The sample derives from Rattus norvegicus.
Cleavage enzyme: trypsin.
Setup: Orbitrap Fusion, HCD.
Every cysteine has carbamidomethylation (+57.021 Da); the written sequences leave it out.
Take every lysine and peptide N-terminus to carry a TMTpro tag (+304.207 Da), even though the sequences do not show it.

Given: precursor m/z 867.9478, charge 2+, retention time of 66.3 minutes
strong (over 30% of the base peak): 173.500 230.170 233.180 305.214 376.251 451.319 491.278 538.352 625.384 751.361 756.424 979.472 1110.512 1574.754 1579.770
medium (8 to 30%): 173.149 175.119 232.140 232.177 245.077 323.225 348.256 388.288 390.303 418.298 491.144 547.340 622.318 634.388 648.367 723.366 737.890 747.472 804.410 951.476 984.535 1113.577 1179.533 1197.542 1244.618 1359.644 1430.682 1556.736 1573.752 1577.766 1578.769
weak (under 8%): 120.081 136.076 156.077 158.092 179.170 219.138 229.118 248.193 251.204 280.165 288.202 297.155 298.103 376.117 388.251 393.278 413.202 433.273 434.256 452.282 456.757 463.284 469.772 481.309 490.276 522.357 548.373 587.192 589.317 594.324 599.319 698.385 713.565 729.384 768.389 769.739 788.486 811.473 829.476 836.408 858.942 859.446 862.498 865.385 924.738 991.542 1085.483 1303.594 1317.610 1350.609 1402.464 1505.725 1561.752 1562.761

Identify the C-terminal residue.
K, that is, lysine.

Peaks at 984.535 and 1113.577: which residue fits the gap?
The step is 129.042; glutamate (E) has residue mass 129.043 and matches it.

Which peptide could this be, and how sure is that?
ADMEDLMSSK
Confidence: high

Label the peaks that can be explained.
229.118 = internal DL; 245.077 = internal ED; 305.214 = cleaved tag; 348.256 = a1; 376.117 = internal DME; 376.251 = b1; 451.319 = y1; 463.284 = a2; 491.144 = internal DMED; 491.278 = b2; 538.352 = y2; 594.324 = a3; 622.318 = b3; 625.384 = y3; 723.366 = a4; 751.361 = b4; 756.424 = y4; 858.942 = p-H2O++; 859.446 = p-H2O++ isotope; 951.476 = a6; 979.472 = b6; 984.535 = y6; 1110.512 = b7; 1113.577 = y7; 1179.533 = b8-H2O; 1197.542 = b8; 1244.618 = y8; 1359.644 = y9

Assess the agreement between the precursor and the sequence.
m/z (calc) = 867.9485; error = -0.8 ppm.

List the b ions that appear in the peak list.
b1, b2, b3, b4, b6, b7 and b8.